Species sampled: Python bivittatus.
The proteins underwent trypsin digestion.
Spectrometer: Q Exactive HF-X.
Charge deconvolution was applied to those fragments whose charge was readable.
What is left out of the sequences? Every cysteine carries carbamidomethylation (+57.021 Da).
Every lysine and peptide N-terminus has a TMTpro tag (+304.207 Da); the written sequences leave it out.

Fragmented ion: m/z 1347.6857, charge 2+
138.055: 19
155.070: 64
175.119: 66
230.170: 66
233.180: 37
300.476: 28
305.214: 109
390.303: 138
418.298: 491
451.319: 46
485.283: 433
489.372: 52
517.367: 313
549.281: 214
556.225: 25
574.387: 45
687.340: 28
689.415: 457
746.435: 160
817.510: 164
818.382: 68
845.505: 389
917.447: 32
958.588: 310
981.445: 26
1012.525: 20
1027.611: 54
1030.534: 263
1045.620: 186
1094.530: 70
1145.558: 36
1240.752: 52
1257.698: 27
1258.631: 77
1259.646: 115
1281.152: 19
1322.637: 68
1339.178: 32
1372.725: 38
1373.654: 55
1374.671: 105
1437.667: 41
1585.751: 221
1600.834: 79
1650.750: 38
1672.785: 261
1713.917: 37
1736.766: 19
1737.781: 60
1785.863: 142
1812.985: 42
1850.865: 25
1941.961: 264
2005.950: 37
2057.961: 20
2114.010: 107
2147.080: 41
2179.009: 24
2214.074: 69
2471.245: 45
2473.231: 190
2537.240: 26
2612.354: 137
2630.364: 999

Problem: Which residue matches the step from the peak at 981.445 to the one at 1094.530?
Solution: The residue mass of leucine or isoleucine (L/I) is 113.084, which matches the gap of 113.085.

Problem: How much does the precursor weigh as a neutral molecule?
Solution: 2693.357 Da, the result of (m/z minus 1.00728) times 2.

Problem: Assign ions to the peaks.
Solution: 175.119 [y1]; 549.281 [y5]; 981.445 [y9]; 1094.530 [y10]; 1322.637 [y12]; 1437.667 [y13]; 1736.766 [y16]; 2005.950 [y19]; 418.298 [b1]; 517.367 [b2]; 574.387 [b3]; 689.415 [b4]; 746.435 [b5]; 845.505 [b6]; 958.588 [b7]; 1045.620 [b8]; 1257.698 [b10]; 1372.725 [b11]; 1600.834 [b13]; 1713.917 [b14]; 1812.985 [b15]; 485.283 [y5-CH4SO]; 687.340 [y7-CH4SO]; 818.382 [y8-CH4SO]; 917.447 [y9-CH4SO]; 1030.534 [y10-CH4SO]; 1145.558 [y11-CH4SO]; 1258.631 [y12-CH4SO]; 1373.654 [y13-CH4SO]; 1585.751 [y15-CH4SO]; 1672.785 [y16-CH4SO]; 1785.863 [y17-CH4SO]; 1941.961 [y19-CH4SO]; 2114.010 [y21-CH4SO]; 1027.611 [b8-H2O]; 390.303 [a1]; 489.372 [a2]; 817.510 [a6]; 1339.178 [precursor-NH3++]; 556.225 [int PDDLD]; 305.214 [tag ion]; 1259.646 [y12-CH4SO isotope]

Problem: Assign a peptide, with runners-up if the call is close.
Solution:
  LVGDGVISPDDLDLVMSDGLGM[Oxidation]R (confidence 98%)

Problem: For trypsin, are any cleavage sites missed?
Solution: Zero missed sites.

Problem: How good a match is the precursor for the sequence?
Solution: Taking 1347.6861 as the calculated m/z, the error equals -0.3 ppm.